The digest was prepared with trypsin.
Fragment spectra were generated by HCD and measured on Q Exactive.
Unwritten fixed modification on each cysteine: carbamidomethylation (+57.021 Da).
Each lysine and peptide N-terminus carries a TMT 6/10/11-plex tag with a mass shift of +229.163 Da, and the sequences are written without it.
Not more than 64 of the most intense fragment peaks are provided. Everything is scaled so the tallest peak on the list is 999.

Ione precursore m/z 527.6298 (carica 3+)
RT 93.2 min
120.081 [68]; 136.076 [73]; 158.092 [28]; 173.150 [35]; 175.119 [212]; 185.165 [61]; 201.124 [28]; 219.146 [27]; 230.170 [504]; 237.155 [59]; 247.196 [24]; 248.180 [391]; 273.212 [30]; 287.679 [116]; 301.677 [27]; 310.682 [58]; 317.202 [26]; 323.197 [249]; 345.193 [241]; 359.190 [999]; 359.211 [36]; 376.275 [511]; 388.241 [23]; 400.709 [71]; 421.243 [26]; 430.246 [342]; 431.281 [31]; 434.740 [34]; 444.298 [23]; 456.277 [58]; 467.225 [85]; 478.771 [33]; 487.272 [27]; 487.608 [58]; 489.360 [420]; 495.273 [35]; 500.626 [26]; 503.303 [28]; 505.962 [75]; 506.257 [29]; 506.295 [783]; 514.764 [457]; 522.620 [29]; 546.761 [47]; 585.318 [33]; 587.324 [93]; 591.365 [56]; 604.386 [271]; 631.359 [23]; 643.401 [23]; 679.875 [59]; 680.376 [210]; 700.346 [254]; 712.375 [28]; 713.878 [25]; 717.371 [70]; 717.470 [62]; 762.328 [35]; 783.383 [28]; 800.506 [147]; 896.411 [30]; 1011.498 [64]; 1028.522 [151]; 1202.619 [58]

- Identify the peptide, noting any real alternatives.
  SREDM(+15.99)IDIK, probability 99%

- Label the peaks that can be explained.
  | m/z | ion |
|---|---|
| 359.19 | b4^2 |
| 506.30 | p-64^3 |
| 376.28 | y1 |
| 230.17 | cleaved tag |
| 489.36 | y2 |
| 604.39 | y3 |
| 700.35 | b4-17 |
| 1028.52 | b7-64 |
| 800.51 | y5-64 |
| 717.37 | b4 |
| 717.47 | y4 |
| 237.16 | b2^2 |
| 456.28 | b2-17 |
| 546.76 | b7^2 |
| 585.32 | b3-17 |
| 301.68 | b3^2 |
| 317.20 | b1 |

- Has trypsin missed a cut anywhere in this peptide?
  It contains 1, located after R2.

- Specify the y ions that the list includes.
  y1, y2, y3 and y4.